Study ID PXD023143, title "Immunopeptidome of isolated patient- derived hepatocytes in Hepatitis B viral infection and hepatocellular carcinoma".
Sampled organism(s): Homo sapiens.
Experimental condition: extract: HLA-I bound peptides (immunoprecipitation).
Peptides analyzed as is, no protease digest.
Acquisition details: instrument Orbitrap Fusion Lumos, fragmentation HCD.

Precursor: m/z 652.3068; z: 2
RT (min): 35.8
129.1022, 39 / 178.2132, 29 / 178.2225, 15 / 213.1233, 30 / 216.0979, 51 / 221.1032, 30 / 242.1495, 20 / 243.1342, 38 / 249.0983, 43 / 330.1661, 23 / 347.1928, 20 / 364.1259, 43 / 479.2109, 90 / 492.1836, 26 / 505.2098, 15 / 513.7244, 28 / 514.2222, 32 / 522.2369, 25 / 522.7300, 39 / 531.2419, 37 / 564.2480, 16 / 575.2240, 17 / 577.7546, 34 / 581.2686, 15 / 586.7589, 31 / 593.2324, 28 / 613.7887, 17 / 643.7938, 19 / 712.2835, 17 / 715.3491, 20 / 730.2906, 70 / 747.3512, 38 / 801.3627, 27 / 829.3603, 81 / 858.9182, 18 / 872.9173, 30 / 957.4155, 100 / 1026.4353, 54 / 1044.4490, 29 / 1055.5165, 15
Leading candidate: [Gln->pyro-Glu]-QHDQTHVQSQL
Reliability: almost certain, 99%
Calculated monoisotopic mass: 1302.5953 Da
Explained intensity: 75%
Backbone bonds with an ion: 9 of 10
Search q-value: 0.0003
Source protein: Centrosomal protein of 57 kDa (CEP57, Q86XR8)
Location: 176-186
Taxon: Homo sapiens
Fragment ions:
129.1022, 39 [none] / 178.2132, 29 [none] / 178.2225, 15 [none] / 213.1233, 30 [none] / 216.0979, 51 [internal QS] / 221.1032, 30 [a(2)] / 242.1495, 20 [y(2)-H2O] / 243.1342, 38 [y(2)-NH3] / 249.0983, 43 [b(2)] / 330.1661, 23 [y(3)-NH3] / 347.1928, 20 [y(3)] / 364.1259, 43 [b(3)] / 479.2109, 90 [b(8)^2+] / 492.1836, 26 [b(4)] / 505.2098, 15 [none] / 513.7244, 28 [b(9)-H2O^2+] / 514.2222, 32 [b(9)-H2O^2+ isotope] / 522.2369, 25 [none] / 522.7300, 39 [b(9)^2+] / 531.2419, 37 [none] / 564.2480, 16 [none] / 575.2240, 17 [b(5)-H2O] / 577.7546, 34 [b(10)-H2O^2+] / 581.2686, 15 [none] / 586.7589, 31 [b(10)^2+] / 593.2324, 28 [b(5)] / 613.7887, 17 [none] / 643.7938, 19 [precursor-NH3^2+] / 712.2835, 17 [b(6)-H2O] / 715.3491, 20 [none] / 730.2906, 70 [b(6)] / 747.3512, 38 [none] / 801.3627, 27 [a(7)] / 829.3603, 81 [b(7)] / 858.9182, 18 [none] / 872.9173, 30 [none] / 957.4155, 100 [b(8)] / 1026.4353, 54 [b(9)-H2O] / 1044.4490, 29 [b(9)] / 1055.5165, 15 [y(9)]